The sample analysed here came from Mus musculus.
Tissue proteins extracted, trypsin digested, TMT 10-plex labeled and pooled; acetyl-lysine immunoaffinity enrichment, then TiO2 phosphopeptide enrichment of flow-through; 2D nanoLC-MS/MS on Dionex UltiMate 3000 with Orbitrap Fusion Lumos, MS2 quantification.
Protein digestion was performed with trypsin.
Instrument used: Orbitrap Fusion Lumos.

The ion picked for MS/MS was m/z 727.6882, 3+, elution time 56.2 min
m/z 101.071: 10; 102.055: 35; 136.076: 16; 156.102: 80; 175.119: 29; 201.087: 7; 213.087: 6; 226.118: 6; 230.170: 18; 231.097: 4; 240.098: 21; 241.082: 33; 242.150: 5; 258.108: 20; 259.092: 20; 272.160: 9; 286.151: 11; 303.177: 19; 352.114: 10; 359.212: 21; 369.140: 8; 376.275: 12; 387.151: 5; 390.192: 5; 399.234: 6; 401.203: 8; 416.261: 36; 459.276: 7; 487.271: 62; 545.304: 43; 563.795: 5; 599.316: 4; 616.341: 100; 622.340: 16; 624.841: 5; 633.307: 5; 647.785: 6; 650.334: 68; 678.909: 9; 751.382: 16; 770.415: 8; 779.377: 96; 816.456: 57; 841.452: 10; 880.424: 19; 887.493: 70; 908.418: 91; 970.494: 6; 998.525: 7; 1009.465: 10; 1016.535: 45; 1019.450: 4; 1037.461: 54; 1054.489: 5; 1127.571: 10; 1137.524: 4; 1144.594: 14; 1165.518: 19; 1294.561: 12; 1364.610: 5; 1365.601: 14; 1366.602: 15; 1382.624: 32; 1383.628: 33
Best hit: (+229.16)-EQYEEEQEAK(+72.02)AELQR, 75%
Precursor neutral mass: 2180.043 Da
Peak identities: {"101.071": "immonium Q", "102.055": "immonium E", "136.076": "immonium Y", "175.119": "y1", "201.087": "internal-EA", "230.170": "cleaved tag", "231.097": "internal-EE-CO", "240.098": "internal-EQ-H2O", "241.082": "internal-EE-H2O", "242.150": "internal-LQ", "258.108": "internal-EQ", "259.092": "internal-EE", "272.160": "internal-AK(+72.02)", "286.151": "y2-NH3", "303.177": "y2", "359.212": "b1", "369.140": "internal-EEQ-H2O", "387.151": "internal-EEQ", "399.234": "y3-NH3", "401.203": "internal-EAK(+72.02)", "416.261": "y3", "459.276": "a2", "487.271": "b2", "545.304": "y4", "563.795": "y9-H2O^2", "599.316": "y5-NH3", "616.341": "y5", "622.340": "a3", "633.307": "b3-NH3", "650.334": "b3", "751.382": "a4", "779.377": "b4", "816.456": "y6", "880.424": "a5", "887.493": "y7", "908.418": "b5", "998.525": "y8-H2O", "1009.465": "a6", "1016.535": "y8", "1019.450": "b6-H2O", "1037.461": "b6", "1127.571": "y9-NH3", "1137.524": "a7", "1144.594": "y9", "1165.518": "b7", "1294.561": "b8", "1365.601": "b9", "1366.602": "b9 iso1"}